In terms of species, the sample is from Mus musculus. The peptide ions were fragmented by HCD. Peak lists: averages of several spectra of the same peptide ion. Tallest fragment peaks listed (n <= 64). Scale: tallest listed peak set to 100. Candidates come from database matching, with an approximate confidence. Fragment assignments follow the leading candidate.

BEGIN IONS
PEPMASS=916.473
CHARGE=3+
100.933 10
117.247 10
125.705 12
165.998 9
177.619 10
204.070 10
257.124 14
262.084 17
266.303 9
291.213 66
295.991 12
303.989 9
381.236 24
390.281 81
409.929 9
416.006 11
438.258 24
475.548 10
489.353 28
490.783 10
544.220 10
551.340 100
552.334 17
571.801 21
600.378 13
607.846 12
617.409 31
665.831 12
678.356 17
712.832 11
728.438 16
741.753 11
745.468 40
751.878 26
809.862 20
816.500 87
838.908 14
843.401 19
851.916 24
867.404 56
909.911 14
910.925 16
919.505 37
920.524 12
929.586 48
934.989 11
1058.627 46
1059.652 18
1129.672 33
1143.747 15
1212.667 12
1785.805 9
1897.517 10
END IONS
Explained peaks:
- y1, 291.213
- y2, 390.281
- y3, 489.353
- y4, 617.409
- y5, 745.468
- y6, 816.500
- y7, 929.586
- y8, 1058.627
- y9, 1129.672
- b2, 381.236
- b3, 438.258
- b4, 551.340
- b14(2+), 809.862
- b16(2+), 909.911
- y4-NH3, 600.378
- y5-NH3, 728.438
- b8-H3PO4, 919.505
- QQ internal, 257.124
- NM(ox) internal, 262.084
- b4 iso1, 552.334
Proposed peptide: (itraq4)-VHGLPTTS(ph)PSGVNM(ox)AELAQQVVK(itraq4) (0.65) / (itraq4)-VHGLPTTSPS(ph)GVNM(ox)AELAQQVVK(itraq4) (0.10) / (itraq4)-VHGLPTT(ph)SPSGVNM(ox)AELAQQVVK(itraq4) (0.10) / (itraq4)-VHGLPT(ph)TSPSGVNM(ox)AELAQQVVK(itraq4) (0.10)
Protein's organism: Mus musculus